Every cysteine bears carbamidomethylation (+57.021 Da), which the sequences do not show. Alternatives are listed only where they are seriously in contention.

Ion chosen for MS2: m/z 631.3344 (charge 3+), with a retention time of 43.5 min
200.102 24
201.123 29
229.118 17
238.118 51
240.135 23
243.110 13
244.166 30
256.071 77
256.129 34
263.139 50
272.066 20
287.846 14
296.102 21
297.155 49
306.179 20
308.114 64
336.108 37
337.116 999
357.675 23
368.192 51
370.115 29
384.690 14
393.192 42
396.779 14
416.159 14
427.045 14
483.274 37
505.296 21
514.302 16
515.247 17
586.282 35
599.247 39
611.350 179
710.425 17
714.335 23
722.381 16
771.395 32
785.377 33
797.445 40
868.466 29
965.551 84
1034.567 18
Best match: DQTK[+42.0106]AQAAAPASVPAQAPK, probability 0.75 / [+42.0106]-DQTKAQAAAPASVPAQAPK, probability 0.20
Protein's organism: Homo sapiens
Marked peaks (best match):
238.12	int. PAS-H2O
240.14	int. AAP
244.17	y(2)
256.13	int. PAS
297.16	int. PAQ
306.18	y(6)²⁺
357.68	b(6)²⁺
368.19	int. PAQA
393.19	b(7)²⁺
483.27	y(10)²⁺
514.30	y(5)
515.25	b(4)
586.28	b(5)
611.35	y(6)
710.43	y(7)
714.34	b(6)
785.38	b(7)
797.45	y(8)
965.55	y(10)

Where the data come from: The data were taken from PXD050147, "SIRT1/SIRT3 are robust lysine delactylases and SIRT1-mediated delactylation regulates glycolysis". Taxonomy: Homo sapiens. Experimental condition: strain: HepG2; material: cells; health: hepatoblastoma; genotype: wild type; extract: lysine acetylation peptide enrichment (pan anti-Kac). The proteins were cleaved with trypsin. The instrument was Q Exactive HF, and the fragmentation method was HCD.